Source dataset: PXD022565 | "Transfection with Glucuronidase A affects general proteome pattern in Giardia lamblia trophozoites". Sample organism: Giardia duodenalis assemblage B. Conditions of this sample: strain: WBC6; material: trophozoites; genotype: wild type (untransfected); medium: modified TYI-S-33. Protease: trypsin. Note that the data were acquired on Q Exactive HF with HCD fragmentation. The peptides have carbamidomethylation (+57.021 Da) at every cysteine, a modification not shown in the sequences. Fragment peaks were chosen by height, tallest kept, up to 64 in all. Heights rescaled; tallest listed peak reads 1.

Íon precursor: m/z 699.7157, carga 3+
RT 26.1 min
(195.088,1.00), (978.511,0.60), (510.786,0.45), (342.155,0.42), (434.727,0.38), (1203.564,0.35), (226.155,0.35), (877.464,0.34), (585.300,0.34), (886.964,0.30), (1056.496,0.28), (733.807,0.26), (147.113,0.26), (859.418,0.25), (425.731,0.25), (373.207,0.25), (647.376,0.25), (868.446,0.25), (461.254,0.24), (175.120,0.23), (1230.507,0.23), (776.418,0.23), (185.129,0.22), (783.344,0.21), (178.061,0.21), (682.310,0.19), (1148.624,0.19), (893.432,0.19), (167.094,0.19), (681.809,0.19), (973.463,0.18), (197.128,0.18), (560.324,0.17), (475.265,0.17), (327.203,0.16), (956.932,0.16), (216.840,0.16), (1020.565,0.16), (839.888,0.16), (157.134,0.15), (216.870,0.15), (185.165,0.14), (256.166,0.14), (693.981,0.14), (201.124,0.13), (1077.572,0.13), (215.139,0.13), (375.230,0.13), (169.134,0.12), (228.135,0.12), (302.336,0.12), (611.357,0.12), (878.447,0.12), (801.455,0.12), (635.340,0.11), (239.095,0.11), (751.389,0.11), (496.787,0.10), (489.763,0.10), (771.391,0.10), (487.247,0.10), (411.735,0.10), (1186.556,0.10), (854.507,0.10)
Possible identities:
1) VPKPGHSFVAVTTEGSKLDK, 99%
Modifications: none; Formula: C94H153N25O29; Bond coverage: 11 of 19; Measured neutral mass: 2096.125 Da; Residues the ladder does not order: V1-P2, P4-F8, G15-K17, L18-D19
Peak annotations: 147.113 [y1+] | 375.230 [y3+] | 647.376 [y6+] | 776.418 [y7+] | 877.464 [y8+] | 978.511 [y9+] | 489.763 [y9++] | 1077.572 [y10+] | 1148.624 [y11+] | 886.964 [y17++] | 197.128 [b2+] | 425.731 [b8++] | 475.265 [b9++] | 1020.565 [b10+] | 510.786 [b10++] | 560.324 [b11++] | 878.447 [y17-NH3++] | 169.134 [a2+] | 373.207 [internal AVTT]
Further peaks fit a co-eluting peptide: RGLEEPCSADDPCHVSLR (3+, m/z 699.98): 175.120 [y1+] | 585.300 [b5+] | 771.391 [y6+] | 868.446 [y7+] | 1230.507 [b11+]